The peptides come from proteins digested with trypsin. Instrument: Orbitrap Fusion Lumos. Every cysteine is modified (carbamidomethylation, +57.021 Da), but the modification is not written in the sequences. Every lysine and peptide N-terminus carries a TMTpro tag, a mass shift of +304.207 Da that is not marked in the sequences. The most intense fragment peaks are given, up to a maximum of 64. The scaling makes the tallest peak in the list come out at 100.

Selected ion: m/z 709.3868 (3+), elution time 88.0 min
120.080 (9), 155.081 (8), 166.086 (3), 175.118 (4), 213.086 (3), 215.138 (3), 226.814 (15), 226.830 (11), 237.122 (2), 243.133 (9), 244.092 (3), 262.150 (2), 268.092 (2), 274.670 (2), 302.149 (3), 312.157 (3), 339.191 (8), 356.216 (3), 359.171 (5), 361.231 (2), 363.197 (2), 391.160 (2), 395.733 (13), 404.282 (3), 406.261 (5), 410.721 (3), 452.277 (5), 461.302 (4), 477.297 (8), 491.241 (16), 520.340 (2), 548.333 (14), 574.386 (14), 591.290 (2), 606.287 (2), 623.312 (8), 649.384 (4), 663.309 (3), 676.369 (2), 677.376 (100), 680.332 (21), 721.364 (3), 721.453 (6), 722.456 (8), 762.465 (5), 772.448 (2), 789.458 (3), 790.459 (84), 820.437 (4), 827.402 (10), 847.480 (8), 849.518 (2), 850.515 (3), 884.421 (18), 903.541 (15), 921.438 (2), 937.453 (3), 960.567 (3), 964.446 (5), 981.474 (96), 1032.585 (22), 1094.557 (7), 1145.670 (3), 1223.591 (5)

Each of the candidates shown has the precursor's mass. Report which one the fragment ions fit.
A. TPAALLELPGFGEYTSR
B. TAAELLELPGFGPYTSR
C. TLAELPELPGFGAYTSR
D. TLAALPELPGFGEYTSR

Option B, TAAELLELPGFGPYTSR.

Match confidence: 0.99
Explained peaks: {"Imm-F": 120.080, "internal PG": 155.081, "y(1)": 175.118, "internal EL-CO": 215.138, "internal EL": 243.133, "y(2)": 262.150, "internal PGF": 302.149, "y(5)++": 312.157, "internal ELL": 356.216, "internal PGFG": 359.171, "y(3)": 363.197, "b(1)": 406.261, "b(2)": 477.297, "y(9)++": 491.241, "a(3)": 520.340, "b(3)": 548.333, "y(5)-NH3": 606.287, "y(5)": 623.312, "a(4)": 649.384, "y(6)-NH3": 663.309, "b(4)": 677.376, "y(6)": 680.332, "a(5)": 762.465, "b(5)-H2O": 772.448, "b(5)": 790.459, "y(7)": 827.402, "y(8)": 884.421, "b(6)": 903.541, "y(9)-NH3": 964.446, "y(9)": 981.474, "b(7)": 1032.585, "y(10)": 1094.557, "b(8)": 1145.670, "y(11)": 1223.591}